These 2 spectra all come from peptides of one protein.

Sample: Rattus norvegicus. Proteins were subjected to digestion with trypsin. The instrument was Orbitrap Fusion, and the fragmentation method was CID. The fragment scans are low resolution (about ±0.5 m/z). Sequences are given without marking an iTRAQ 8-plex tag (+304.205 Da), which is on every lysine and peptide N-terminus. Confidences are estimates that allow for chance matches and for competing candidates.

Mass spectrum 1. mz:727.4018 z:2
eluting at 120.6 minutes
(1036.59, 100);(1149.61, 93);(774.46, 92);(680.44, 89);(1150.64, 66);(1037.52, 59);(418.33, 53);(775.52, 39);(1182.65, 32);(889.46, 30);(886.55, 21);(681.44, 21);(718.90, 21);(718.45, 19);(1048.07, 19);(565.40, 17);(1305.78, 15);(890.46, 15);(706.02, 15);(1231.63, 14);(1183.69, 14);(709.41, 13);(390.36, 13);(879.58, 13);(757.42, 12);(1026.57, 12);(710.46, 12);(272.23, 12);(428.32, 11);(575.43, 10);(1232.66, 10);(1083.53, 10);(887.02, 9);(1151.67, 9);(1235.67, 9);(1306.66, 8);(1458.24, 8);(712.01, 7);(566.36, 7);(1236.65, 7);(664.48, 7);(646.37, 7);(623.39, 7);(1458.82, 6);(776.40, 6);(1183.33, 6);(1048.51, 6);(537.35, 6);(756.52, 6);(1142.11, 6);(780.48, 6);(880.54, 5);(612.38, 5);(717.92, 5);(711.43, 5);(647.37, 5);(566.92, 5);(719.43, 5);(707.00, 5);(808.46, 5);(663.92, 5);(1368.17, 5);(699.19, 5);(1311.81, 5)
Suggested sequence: LFDQAFGVPR
Reliability: high, 99%
Not ruled out: -
Peak annotations:
| m/z | ion |
|---|---|
| 272.23 | y2 |
| 390.36 | a1 |
| 418.33 | b1 |
| 428.32 | y4 |
| 537.35 | a2 |
| 565.40 | b2 |
| 566.36 | b2 isotope |
| 575.43 | y5 |
| 646.37 | y6 |
| 680.44 | b3 |
| 681.44 | b3 isotope |
| 718.45 | precursor-18(2+) |
| 756.52 | y7-18 |
| 757.42 | y7-17 |
| 774.46 | y7 |
| 775.52 | y7 isotope |
| 780.48 | a4 |
| 808.46 | b4 |
| 879.58 | b5 |
| 880.54 | b5 isotope |
| 889.46 | y8 |
| 890.46 | y8 isotope |
| 1026.57 | b6 |
| 1036.59 | y9 |
| 1037.52 | y9 isotope |
| 1083.53 | b7 |
| 1182.65 | b8 |

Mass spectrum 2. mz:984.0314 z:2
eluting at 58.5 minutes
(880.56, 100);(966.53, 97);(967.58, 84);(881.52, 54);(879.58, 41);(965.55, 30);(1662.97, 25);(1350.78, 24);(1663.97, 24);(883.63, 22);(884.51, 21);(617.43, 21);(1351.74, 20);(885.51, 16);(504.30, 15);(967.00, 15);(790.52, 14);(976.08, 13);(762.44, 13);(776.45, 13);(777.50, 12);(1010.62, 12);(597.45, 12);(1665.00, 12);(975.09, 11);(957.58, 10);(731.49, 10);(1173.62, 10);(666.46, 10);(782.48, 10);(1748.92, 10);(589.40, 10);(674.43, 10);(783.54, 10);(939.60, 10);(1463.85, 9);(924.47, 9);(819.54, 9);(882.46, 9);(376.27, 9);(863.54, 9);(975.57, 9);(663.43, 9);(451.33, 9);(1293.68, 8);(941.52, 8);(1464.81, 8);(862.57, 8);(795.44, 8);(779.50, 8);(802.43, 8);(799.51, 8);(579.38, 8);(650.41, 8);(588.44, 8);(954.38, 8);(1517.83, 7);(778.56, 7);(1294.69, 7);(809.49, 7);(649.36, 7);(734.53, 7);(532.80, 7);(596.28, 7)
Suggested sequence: AQIGGPESEQSGAK
Reliability: high, 98%
Not ruled out: -
Peak annotations:
| m/z | ion |
|---|---|
| 376.27 | b1 |
| 451.33 | y1 |
| 504.30 | b2 |
| 579.38 | y3 |
| 589.40 | a3 |
| 617.43 | b3 |
| 649.36 | y4-17 |
| 666.46 | y4 |
| 674.43 | b4 |
| 731.49 | b5 |
| 776.45 | y5-18 |
| 939.60 | b7-18 |
| 957.58 | b7 |
| 975.09 | precursor-18(2+) |
| 1010.62 | y7 |
| 1173.62 | b9 |
| 1293.68 | y10 |
| 1294.69 | y10 isotope |
| 1350.78 | y11 |
| 1351.74 | y11 isotope |
| 1463.85 | y12 |
| 1464.81 | y12 isotope |

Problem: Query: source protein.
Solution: Heat shock protein beta-1 (Hspb1, P42930).

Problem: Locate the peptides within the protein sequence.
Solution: LFDQAFGVPR (29-38), AQIGGPESEQSGAK (193-206).

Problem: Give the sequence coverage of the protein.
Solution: 24 of 206 residues; coverage 12%.